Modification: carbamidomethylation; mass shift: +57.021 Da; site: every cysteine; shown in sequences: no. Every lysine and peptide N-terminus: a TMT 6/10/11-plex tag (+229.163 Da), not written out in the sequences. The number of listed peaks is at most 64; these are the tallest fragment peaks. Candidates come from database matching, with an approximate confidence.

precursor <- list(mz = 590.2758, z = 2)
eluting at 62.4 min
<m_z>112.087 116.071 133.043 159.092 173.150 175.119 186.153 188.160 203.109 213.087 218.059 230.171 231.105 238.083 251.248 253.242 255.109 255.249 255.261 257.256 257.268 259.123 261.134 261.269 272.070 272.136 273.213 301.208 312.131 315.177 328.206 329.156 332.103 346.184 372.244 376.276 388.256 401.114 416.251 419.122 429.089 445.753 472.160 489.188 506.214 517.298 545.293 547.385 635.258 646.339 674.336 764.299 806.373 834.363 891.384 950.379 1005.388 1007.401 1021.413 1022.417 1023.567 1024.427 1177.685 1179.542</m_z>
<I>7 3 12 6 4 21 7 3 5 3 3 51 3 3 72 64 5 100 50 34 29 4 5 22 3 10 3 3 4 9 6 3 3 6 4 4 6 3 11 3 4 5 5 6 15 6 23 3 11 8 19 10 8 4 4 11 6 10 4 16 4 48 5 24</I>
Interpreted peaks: y1+ +R = 175.12 | y3+ +GN = 346.18 | y4+ +C = 506.21 | y5+ +E = 635.26 | y6+ +E = 764.30 | b1+ +W = 416.25 | b2+ +E = 545.29 | b3+ +E = 674.34 | b4+ +C = 834.36 | b5+ +G = 891.38 | y2-NH3+ = 272.14 | y3-NH3+ = 329.16 | y4-NH3+ = 489.19 | a1+ = 388.26 | a2+ = 517.30 | a3+ = 646.34 | a4+ = 806.37 | parent+ = 1179.54 | imm R-NH3 = 112.09 | imm C(cam) = 133.04 | imm W = 159.09 | cleaved tag = 230.17
ID: WEECGNR (firm, 99%)
PTMs: only the fixed ones
Monoisotopic mass: 1178.5341 Da
Mass error: +2.5 ppm
Explained intensity: 31%
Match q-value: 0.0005

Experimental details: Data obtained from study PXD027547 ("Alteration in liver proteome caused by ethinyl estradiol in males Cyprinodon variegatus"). The specimen is from Cyprinodon variegatus. Conditions of this sample: run type: fraction series; material: liver; sex: male; TMT mix: 5 ethinyl estradiol 100 ng/L pools and 5 solvent control (DMSO) pools; time: 7 days exposure. Digest: trypsin. Measured on LTQ Orbitrap Elite.